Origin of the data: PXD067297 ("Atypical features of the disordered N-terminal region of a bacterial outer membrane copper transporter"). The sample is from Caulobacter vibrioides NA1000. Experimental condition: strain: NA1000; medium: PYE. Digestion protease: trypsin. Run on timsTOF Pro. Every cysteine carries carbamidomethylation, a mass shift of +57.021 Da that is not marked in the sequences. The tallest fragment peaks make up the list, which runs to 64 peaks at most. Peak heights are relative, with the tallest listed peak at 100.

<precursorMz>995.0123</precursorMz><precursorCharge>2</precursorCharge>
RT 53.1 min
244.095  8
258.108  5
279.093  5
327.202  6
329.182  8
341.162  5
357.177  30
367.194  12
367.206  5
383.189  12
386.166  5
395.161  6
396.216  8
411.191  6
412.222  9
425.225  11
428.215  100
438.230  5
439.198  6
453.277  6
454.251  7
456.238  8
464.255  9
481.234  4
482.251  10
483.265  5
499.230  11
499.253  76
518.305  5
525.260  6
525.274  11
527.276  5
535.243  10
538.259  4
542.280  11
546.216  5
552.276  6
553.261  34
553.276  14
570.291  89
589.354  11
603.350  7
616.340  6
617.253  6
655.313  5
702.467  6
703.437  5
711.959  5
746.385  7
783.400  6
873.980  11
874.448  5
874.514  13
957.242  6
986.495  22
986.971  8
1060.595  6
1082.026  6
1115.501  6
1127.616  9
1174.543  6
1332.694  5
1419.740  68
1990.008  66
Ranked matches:
- DQLAAAPDFDAATLETVLK [high]
Chemical formula: C88H141N21O31; Monoisotopic mass: 1988.0102 Da; Mass error: -0.1 ppm; From protein: Glutamate--tRNA ligase (gltX, Q9A721); Protein positions: 398-416
Identified fragments: b2 at 244.095, DAA internal at 258.108, LAAA internal at 327.202, a3 at 329.182, b3 at 357.177, b4-NH3 at 411.191, b4 at 428.215, b5-H2O at 481.234, b5 at 499.253, b6-H2O at 552.276, b6-NH3 at 553.261, b6 at 570.291, y5 at 589.354, y8 at 874.514, precursor-NH3++ at 986.495, y10 at 1060.595, b11 at 1115.501, y13 at 1419.740